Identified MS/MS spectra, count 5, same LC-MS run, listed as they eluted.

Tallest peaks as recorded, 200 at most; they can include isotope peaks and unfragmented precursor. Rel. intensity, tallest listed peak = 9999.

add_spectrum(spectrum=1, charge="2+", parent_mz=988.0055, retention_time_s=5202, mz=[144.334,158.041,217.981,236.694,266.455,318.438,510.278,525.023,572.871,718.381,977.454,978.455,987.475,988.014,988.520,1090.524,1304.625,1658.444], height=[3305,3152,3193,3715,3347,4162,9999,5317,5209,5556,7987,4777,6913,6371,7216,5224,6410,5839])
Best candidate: ALLDGTVDVIGSDHAPHTR selected as M+1 (highly likely, 90%)
PTMs: none
Protein's organism: Bdellovibrio bacteriovorus
Fragment matches:
| m/z | ion |
|---|---|
| 510.278 | y4 |
| 718.381 | y6 |
| 977.454 | y9 |
| 978.455 | y9+i |
| 1090.524 | y10 |
| 1304.625 | y12 |

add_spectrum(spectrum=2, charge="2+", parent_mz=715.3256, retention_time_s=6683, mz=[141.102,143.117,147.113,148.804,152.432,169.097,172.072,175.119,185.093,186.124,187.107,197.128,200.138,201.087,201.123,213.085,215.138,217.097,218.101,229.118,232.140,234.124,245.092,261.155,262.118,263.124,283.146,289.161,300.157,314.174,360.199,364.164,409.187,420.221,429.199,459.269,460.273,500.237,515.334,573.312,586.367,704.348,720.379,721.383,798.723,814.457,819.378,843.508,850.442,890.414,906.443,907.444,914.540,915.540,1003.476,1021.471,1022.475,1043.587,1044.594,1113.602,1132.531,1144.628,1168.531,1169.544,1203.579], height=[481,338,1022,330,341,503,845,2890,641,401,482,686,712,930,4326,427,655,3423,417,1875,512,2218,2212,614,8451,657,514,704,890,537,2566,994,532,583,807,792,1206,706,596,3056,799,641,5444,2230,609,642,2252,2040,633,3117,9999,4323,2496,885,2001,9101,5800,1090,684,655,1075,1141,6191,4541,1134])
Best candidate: FNFDGEFNVANR (almost certain, 99%)
PTMs: none
Mass error: -3.9 ppm
Fragment matches:
| m/z | ion |
|---|---|
| 175.119 | y1 |
| 234.124 | a2 |
| 245.092 | b2-NH3 |
| 262.118 | b2 |
| 263.124 | b2+i |
| 289.161 | y2 |
| 360.199 | y3 |
| 409.187 | b3 |
| 459.269 | y4 |
| 573.312 | y5 |
| 720.379 | y6 |
| 721.383 | y6+i |
| 906.443 | y8 |
| 907.444 | y8+i |
| 1021.471 | y9 |
| 1022.475 | y9+i |
| 1168.531 | y10 |
| 1169.544 | y10+i |

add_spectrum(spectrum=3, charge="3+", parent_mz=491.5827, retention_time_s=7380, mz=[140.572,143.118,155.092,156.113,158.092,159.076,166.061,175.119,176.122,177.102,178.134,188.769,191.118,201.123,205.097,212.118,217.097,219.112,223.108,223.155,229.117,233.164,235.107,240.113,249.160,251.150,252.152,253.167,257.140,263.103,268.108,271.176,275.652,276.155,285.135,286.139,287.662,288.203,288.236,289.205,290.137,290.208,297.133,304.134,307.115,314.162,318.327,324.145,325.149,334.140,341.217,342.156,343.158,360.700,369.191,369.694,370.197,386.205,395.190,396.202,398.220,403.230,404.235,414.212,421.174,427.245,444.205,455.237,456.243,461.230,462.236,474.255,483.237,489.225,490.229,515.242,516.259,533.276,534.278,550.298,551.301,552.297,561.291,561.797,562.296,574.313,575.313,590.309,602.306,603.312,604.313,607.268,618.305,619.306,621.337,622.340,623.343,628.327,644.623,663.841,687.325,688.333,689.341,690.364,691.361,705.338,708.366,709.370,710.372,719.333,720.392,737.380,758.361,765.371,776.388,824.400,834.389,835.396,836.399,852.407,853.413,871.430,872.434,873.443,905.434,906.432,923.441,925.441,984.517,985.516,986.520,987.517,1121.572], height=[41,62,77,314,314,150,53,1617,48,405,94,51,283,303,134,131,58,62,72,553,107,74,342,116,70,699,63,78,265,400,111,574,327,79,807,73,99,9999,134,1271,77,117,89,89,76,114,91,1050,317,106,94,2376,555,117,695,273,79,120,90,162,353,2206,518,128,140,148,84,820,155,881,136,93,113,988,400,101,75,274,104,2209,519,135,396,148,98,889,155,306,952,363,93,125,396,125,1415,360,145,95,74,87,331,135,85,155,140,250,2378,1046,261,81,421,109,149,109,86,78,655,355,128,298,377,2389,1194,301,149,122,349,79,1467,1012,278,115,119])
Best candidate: FGFHLYSAFDLR (almost certain, 99%)
PTMs: none
Mass error: +1.0 ppm
Protein's organism: Bdellovibrio bacteriovorus
Fragment matches:
| m/z | ion |
|---|---|
| 158.092 | y1-NH3 |
| 159.076 | internal-SA |
| 175.119 | y1 |
| 176.122 | y1+i |
| 177.102 | a2 |
| 191.118 | internal-AF-CO |
| 201.123 | internal-DL-CO |
| 205.097 | b2 |
| 219.112 | internal-AF |
| 223.155 | internal-HL-CO |
| 229.117 | internal-DL |
| 235.107 | internal-FD-CO |
| 251.150 | internal-HL |
| 252.152 | internal-HL+i |
| 257.140 | internal-FH-CO |
| 263.103 | internal-FD |
| 271.176 | y2-NH3 |
| 275.652 | y4^2 |
| 276.155 | y4^2+i |
| 285.135 | internal-FH |
| 286.139 | internal-FH+i |
| 288.203 | y2 |
| 289.205 | y2+i |
| 290.208 | y2+2i |
| 334.140 | internal-AFD |
| 342.156 | internal-GFH |
| 343.158 | internal-GFH+i |
| 386.205 | y3-NH3 |
| 398.220 | internal-FHL |
| 403.230 | y3 |
| 404.235 | y3+i |
| 414.212 | internal-HLY |
| 421.174 | internal-SAFD |
| 455.237 | internal-GFHL |
| 456.243 | internal-GFHL+i |
| 461.230 | a4 |
| 462.236 | a4+i |
| 489.225 | b4 |
| 490.229 | b4+i |
| 533.276 | y4-NH3 |
| 534.278 | y4-NH3+i |
| 550.298 | y4 |
| 551.301 | y4+i |
| 561.291 | y9^2 |
| 561.797 | y9^2+i |
| 562.296 | y9^2+2i |
| 574.313 | a5 |
| 575.313 | a5+i |
| 602.306 | b5 |
| 603.312 | b5+i |
| 604.313 | b5+2i |
| 621.337 | y5 |
| 622.340 | y5+i |
| 623.343 | y5+2i |
| 690.364 | y6-H2O |
| 691.361 | y6-H2O+i |
| 708.366 | y6 |
| 709.370 | y6+i |
| 710.372 | y6+2i |
| 737.380 | a6 |
| 765.371 | b6 |
| 834.389 | b7-H2O |
| 835.396 | b7-H2O+i |
| 836.399 | b7-H2O+2i |
| 852.407 | b7 |
| 853.413 | y7-H2O |
| 871.430 | y7 |
| 872.434 | y7+i |
| 873.443 | y7+2i |
| 905.434 | b8-H2O |
| 906.432 | b8-H2O+i |
| 923.441 | b8 |
| 984.517 | y8 |
| 985.516 | y8+i |
| 986.520 | y8+2i |
| 987.517 | y8+3i |
| 1121.572 | y9 |

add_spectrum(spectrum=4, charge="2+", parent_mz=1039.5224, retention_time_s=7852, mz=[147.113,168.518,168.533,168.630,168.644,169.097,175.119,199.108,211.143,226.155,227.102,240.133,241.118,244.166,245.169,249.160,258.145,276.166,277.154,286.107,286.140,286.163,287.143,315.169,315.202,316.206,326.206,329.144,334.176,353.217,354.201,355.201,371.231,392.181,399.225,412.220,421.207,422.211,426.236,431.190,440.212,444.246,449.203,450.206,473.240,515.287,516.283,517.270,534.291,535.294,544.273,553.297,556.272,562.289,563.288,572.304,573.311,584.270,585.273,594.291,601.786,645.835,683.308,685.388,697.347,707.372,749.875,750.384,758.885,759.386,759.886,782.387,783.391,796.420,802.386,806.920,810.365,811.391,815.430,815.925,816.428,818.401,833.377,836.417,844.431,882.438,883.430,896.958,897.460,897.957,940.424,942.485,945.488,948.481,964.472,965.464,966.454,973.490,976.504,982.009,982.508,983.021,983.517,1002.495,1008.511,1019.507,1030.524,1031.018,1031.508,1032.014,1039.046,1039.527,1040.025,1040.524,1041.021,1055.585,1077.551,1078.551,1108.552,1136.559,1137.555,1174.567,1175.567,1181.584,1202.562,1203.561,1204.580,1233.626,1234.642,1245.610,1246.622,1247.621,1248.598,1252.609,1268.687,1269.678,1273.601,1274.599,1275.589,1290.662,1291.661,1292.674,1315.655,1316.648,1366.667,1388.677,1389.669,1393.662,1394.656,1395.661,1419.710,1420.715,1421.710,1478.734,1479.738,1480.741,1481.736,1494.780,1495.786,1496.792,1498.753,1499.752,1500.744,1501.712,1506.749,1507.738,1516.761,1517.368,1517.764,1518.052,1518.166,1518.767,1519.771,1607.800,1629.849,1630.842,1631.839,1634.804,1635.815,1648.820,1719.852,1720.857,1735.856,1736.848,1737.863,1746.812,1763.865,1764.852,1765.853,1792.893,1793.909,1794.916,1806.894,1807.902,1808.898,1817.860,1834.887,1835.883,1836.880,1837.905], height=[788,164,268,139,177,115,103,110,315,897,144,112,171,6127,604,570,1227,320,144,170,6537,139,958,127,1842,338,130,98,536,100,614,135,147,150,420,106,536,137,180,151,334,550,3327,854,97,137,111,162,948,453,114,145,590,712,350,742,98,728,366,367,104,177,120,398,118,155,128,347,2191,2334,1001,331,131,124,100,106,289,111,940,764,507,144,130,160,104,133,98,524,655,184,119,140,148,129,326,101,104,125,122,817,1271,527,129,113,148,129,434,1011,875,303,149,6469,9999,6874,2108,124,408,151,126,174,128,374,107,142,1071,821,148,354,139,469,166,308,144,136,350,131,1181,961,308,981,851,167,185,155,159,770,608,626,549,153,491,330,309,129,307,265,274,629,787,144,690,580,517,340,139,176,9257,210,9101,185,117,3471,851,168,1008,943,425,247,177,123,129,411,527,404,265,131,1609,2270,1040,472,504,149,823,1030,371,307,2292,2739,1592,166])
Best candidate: DGIYLPEGGVIQEIGAEAPK with a sodium ion in place of a proton (+21.982 Da); the site is not settled (highly likely, 90%)
Protein's organism: Bdellovibrio bacteriovorus
Fragment matches:
| m/z | ion |
|---|---|
| 147.113 | y1 |
| 169.097 | internal-AP |
| 199.108 | internal-PE-CO |
| 211.143 | internal-LP |
| 226.155 | y2-H2O |
| 227.102 | internal-PE |
| 244.166 | y2 |
| 245.169 | y2+i |
| 249.160 | internal-IY-CO |
| 258.145 | a3 |
| 277.154 | internal-IY |
| 286.140 | b3 |
| 287.143 | b3+i |
| 315.202 | y3 |
| 316.206 | y3+i |
| 329.144 | internal-GAEA |
| 334.176 | internal-GIY |
| 421.207 | a4 |
| 422.211 | a4+i |
| 426.236 | y4-H2O |
| 431.190 | b4-H2O |
| 440.212 | internal-PEGGV |
| 444.246 | y4 |
| 449.203 | b4 |
| 450.206 | b4+i |
| 515.287 | y5 |
| 534.291 | a5 |
| 535.294 | a5+i |
| 544.273 | b5-H2O |
| 553.297 | internal-PEGGVI |
| 562.289 | b5 |
| 563.288 | b5+i |
| 572.304 | y6 |
| 573.311 | y6+i |
| 645.835 | y13^2 |
| 685.388 | y7 |
| 749.875 | y15-H2O^2 |
| 758.885 | y15^2 |
| 759.386 | y15^2+i |
| 759.886 | y15^2+2i |
| 806.920 | y16-NH3^2 |
| 815.430 | y16^2 |
| 815.925 | y16^2+i |
| 816.428 | y16^2+2i |
| 818.401 | y8-H2O |
| 836.417 | y8 |
| 896.958 | y17^2 |
| 897.460 | y17^2+i |
| 897.957 | y17^2+2i |
| 964.472 | y9 |
| 973.490 | y19-NH3^2 |
| 982.009 | y19^2 |
| 982.508 | y19^2+i |
| 1030.524 | precursor-H2O^2 |
| 1031.018 | precursor-NH3^2 |
| 1039.527 | precursor^2 |
| 1040.025 | precursor^2+i |
| 1040.524 | precursor^2+2i |
| 1041.021 | precursor^2+3i |
| 1077.551 | y10 |
| 1078.551 | y10+i |
| 1290.662 | y13 |
| 1291.661 | y13+i |
| 1292.674 | y13+2i |
| 1393.662 | b13 |
| 1394.656 | b13+i |
| 1395.661 | b13+2i |
| 1419.710 | y14 |
| 1420.715 | y14+i |
| 1421.710 | y14+2i |
| 1498.753 | y15-H2O |
| 1499.752 | y15-H2O+i |
| 1500.744 | y15-H2O+2i |
| 1506.749 | b14 |
| 1516.761 | y15 |
| 1517.764 | y15+i |
| 1518.767 | y15+2i |
| 1519.771 | y15+3i |
| 1629.849 | y16 |
| 1630.842 | y16+i |
| 1631.839 | y16+2i |
| 1634.804 | b16 |
| 1635.815 | b16+i |
| 1746.812 | b17-NH3 |
| 1792.893 | y17 |
| 1793.909 | y17+i |
| 1794.916 | y17+2i |
| 1806.894 | a18 |
| 1807.902 | a18+i |
| 1808.898 | a18+2i |
| 1817.860 | b18-NH3 |
| 1834.887 | b18 |
| 1835.883 | b18+i |
| 1836.880 | b18+2i |

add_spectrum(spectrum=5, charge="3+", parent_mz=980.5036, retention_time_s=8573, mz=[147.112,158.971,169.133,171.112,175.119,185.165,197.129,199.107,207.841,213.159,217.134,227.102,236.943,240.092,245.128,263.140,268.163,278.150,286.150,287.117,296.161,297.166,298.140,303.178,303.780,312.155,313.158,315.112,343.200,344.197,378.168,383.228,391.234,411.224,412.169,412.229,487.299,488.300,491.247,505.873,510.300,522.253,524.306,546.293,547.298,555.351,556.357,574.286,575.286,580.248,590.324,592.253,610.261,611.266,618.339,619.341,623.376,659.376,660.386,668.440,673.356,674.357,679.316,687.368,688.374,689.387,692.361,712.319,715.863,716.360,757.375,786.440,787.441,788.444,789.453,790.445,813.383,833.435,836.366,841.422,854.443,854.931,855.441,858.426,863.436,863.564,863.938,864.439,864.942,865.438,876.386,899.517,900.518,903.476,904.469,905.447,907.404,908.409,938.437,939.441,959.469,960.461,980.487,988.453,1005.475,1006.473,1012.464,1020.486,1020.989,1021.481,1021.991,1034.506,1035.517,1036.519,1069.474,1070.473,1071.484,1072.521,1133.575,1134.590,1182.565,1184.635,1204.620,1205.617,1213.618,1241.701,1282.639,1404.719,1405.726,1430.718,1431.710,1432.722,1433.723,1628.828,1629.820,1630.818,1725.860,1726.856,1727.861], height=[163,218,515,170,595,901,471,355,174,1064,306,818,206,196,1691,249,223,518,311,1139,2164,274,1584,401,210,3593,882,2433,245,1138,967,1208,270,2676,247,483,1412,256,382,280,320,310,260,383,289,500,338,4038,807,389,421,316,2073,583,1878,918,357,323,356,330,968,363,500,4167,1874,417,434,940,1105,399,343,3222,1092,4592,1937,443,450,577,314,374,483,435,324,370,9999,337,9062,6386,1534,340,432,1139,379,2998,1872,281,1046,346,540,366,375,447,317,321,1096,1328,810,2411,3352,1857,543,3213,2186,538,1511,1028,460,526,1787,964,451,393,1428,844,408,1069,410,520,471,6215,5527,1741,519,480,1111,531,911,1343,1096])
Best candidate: VIPVDVYIPGC(+57.02)PPTPEAVMDGIMALQR selected as M+1 (almost certain, 99%)
PTMs: carbamidomethylation on C11
Protein's organism: Bdellovibrio bacteriovorus
Fragment matches:
| m/z | ion |
|---|---|
| 169.133 | internal-PV-CO |
| 171.112 | internal-AV |
| 175.119 | y1 |
| 185.165 | a2 |
| 197.129 | internal-PV |
| 199.107 | internal-PT |
| 213.159 | b2 |
| 227.102 | internal-PE |
| 263.140 | internal-VY |
| 268.163 | internal-IPG |
| 278.150 | internal-PPT-H2O |
| 286.150 | y2-NH3 |
| 296.161 | internal-PPT |
| 297.166 | internal-PPT+i |
| 298.140 | internal-PEA |
| 303.178 | y2 |
| 312.155 | internal-PVD |
| 313.158 | internal-PVD+i |
| 315.112 | internal-PGC(+57.02) |
| 378.168 | internal-DVY |
| 411.224 | internal-PVDV |
| 412.229 | internal-PVDV+i |
| 487.299 | y4 |
| 488.300 | y4+i |
| 491.247 | internal-DVYI |
| 522.253 | internal-PPTPE |
| 524.306 | b5 |
| 574.286 | internal-PVDVY |
| 575.286 | internal-PVDVY+i |
| 610.261 | internal-PGC(+57.02)PPT |
| 611.266 | internal-PGC(+57.02)PPT+i |
| 618.339 | y5 |
| 619.341 | y5+i |
| 623.376 | b6 |
| 687.368 | internal-PVDVYI |
| 688.374 | internal-PVDVYI+i |
| 715.863 | y13^2 |
| 716.360 | y13^2+i |
| 757.375 | y14-H2O^2 |
| 786.440 | b7 |
| 787.441 | b7+i |
| 788.444 | y7 |
| 789.453 | y7+i |
| 854.443 | y16-H2O^2 |
| 854.931 | y16-NH3^2 |
| 863.436 | y16^2 |
| 863.938 | y16^2+i |
| 864.439 | y16^2+2i |
| 864.942 | y16^2+3i |
| 899.517 | b8 |
| 900.518 | b8+i |
| 903.476 | y8 |
| 1020.486 | y19^2 |
| 1020.989 | y19^2+i |
| 1034.506 | y9 |
| 1035.517 | y9+i |
| 1036.519 | y9+2i |
| 1133.575 | y10 |
| 1204.620 | y11 |
| 1205.617 | y11+i |
| 1213.618 | b11 |
| 1430.718 | y13 |
| 1431.710 | y13+i |
| 1432.722 | y13+2i |
| 1433.723 | y13+3i |
| 1628.828 | y15 |
| 1629.820 | y15+i |
| 1630.818 | y15+2i |
| 1725.860 | y16 |
| 1726.856 | y16+i |
| 1727.861 | y16+2i |

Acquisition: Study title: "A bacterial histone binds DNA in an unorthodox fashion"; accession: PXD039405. Conditions of this sample: organism: Bdellovibrio bacteriovorus; material: cells; extract: whole cell extract; method: Q Exactive, HCD, 120 min gradient. The peptides come from proteins digested with trypsin. Fragmentation used: HCD.